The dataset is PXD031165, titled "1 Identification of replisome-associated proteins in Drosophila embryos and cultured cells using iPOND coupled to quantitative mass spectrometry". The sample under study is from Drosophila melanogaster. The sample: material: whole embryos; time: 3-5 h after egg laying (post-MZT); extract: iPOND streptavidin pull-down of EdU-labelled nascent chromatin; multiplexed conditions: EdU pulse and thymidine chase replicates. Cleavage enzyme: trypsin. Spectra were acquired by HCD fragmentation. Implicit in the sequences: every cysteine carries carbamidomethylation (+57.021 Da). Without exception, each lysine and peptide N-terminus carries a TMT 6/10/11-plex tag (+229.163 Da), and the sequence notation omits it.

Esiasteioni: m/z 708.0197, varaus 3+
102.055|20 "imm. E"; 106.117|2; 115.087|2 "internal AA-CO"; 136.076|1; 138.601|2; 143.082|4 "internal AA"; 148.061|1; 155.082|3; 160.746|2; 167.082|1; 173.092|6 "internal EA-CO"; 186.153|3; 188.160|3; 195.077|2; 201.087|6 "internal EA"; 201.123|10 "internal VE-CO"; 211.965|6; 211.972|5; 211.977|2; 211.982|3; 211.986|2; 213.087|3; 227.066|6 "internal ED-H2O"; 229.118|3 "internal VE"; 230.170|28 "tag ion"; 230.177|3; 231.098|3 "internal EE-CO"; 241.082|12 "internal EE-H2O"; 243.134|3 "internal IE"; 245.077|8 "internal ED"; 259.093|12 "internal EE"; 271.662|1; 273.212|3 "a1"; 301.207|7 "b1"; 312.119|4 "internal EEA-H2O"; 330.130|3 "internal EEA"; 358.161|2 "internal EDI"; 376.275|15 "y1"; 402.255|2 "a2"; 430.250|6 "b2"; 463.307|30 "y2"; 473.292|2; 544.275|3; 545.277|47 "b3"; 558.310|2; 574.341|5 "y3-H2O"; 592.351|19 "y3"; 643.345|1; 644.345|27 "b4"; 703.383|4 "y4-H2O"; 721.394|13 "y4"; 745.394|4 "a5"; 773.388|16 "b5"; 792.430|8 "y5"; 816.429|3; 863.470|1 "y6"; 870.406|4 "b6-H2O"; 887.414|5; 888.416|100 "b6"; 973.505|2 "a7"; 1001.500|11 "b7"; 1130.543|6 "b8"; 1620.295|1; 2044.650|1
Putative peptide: AEDVEDIEEAAEESK
Est. probability: 99%
Formula: C83[13C]8H146N18[15N]2O37 | Calculated monoisotopic mass: 2121.0367 Da | Precursor mass error: +0.3 ppm | Intensity explained: 88% | Backbone bonds with an ion: 14 of 14 | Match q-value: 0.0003 | Order not shown by the fragments: none